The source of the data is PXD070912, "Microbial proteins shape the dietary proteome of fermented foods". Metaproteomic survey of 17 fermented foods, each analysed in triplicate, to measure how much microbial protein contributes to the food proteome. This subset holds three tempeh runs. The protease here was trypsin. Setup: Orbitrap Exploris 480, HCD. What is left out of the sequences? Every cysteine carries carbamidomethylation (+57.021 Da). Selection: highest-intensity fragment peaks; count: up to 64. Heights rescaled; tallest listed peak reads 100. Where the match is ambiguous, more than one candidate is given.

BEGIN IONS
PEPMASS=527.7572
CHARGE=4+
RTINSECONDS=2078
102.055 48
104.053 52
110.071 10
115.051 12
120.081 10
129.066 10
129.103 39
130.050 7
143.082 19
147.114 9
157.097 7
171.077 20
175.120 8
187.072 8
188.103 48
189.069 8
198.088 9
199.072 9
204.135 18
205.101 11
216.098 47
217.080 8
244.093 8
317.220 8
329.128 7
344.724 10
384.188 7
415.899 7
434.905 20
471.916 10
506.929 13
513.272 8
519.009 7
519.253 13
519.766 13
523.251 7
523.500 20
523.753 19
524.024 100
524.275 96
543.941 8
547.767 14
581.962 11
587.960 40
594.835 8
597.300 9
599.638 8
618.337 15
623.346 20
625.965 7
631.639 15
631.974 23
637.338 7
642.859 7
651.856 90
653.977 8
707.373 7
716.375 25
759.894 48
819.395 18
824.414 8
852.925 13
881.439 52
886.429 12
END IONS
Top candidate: NTMGGESEGGGGKEEGKSVIGK
Certainty: very strong, 99%
Mods: none
Calculated mass: 2106.9852 Da
Error: +6.9 ppm
Intensity explained: 61%
Bond coverage: 13 of 21
Precursor neutral mass: 2107.000 Da
Fragment ions: 102.055 (imm. E), 104.053 (imm. M), 115.051 (int. GG), 129.103 (y1-18), 147.114 (y1), 187.072 (int. GE), 188.103 (a2), 189.069 (int. MG), 198.088 (b2-18), 199.072 (b2-17), 204.135 (y2), 216.098 (b2), 244.093 (int. GGE), 317.220 (y3), 329.128 (b3-18), 344.724 (y7(2+)), 415.899 (y13(3+)), 434.905 (y14(3+)), 506.929 (y16(3+)), 523.251 (precursor-18(4+)), 523.500 (precursor-17(4+)), 523.753 (precursor-17(4+) 13C), 587.960 (y19(3+)), 594.835 (y12(2+)), 623.346 (y13(2+)), 631.639 (y20(3+)), 631.974 (y20(3+) 13C), 651.856 (y14(2+)), 707.373 (y15-18(2+)), 716.375 (y15(2+)), 759.894 (y16(2+)), 824.414 (y17(2+)), 852.925 (y18(2+)), 881.439 (y19(2+))